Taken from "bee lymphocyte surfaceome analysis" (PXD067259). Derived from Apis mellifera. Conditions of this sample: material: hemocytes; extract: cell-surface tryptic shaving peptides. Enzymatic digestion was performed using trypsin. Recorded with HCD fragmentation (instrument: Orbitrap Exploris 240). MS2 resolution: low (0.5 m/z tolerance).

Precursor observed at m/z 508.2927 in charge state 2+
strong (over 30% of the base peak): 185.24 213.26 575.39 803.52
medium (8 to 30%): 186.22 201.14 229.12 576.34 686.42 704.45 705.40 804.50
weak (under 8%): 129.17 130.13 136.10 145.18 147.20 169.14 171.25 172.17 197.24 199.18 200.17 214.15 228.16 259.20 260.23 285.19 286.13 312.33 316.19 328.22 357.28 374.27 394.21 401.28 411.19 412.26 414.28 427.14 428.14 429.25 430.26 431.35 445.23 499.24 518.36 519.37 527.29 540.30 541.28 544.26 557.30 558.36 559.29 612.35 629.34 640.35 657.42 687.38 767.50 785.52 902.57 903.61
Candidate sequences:
#1 IVVEGSGNLK, 99%
PTMs: none | Molecular formula: C44H78N12O15 | Share of listed intensity explained: 72% | Order not shown by the fragments: none
Peaks accounted for: y_1-H2O+ = 129.17; y_1+ = 147.20; a_2+ = 185.24; b_2+ = 213.26; y_2+ = 260.23; b_3+ = 312.33; y_3-NH3+ = 357.28; y_3+ = 374.27; y_4-NH3+ = 414.28; y_4+ = 431.35; y_5+ = 518.36; y_5+ iso1 = 519.37; y_6-NH3+ = 558.36; y_6-NH3+ iso1 = 559.29; y_6+ = 575.39; y_6+ iso1 = 576.34; y_7-H2O+ = 686.42; y_7+ = 704.45; y_7+ iso1 = 705.40; y_8-H2O+ = 785.52; y_8+ = 803.52; y_8+ iso1 = 804.50; y_9+ = 902.57; y_9+ iso1 = 903.61